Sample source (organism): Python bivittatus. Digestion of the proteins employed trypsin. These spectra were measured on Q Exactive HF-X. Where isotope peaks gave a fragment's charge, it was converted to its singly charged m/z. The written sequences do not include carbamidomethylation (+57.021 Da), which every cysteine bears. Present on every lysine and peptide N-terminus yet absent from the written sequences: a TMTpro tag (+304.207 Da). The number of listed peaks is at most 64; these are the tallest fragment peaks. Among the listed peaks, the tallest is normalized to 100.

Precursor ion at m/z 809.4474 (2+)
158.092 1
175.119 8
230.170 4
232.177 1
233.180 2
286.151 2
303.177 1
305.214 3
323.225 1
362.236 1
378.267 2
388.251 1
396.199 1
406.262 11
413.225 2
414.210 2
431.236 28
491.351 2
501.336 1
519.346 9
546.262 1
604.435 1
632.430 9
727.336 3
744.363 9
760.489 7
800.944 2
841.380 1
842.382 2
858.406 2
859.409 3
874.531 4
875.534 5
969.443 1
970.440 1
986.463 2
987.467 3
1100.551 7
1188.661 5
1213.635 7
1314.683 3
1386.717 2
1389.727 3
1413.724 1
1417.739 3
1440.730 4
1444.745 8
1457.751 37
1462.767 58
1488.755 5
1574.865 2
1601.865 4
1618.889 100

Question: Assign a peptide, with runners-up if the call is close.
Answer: TIIQNPTDQQR
Confidence: firm, 99%

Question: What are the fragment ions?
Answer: 158.092 -> y1-NH3, 175.119 -> y1, 286.151 -> y2-NH3, 303.177 -> y2, 305.214 -> whole tag, 378.267 -> a1, 406.262 -> b1, 413.225 -> y3-H2O, 414.210 -> y3-NH3, 431.236 -> y3, 491.351 -> a2, 501.336 -> b2-H2O, 519.346 -> b2, 546.262 -> y4, 604.435 -> a3, 632.430 -> b3, 727.336 -> y6-NH3, 744.363 -> y6, 760.489 -> b4, 841.380 -> y7-NH3, 858.406 -> y7, 874.531 -> b5, 969.443 -> y8-NH3, 986.463 -> y8

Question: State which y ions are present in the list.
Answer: y1, y2, y3, y4, y6, y7 and y8.

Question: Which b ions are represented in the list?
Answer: b1, b2, b3, b4 and b5.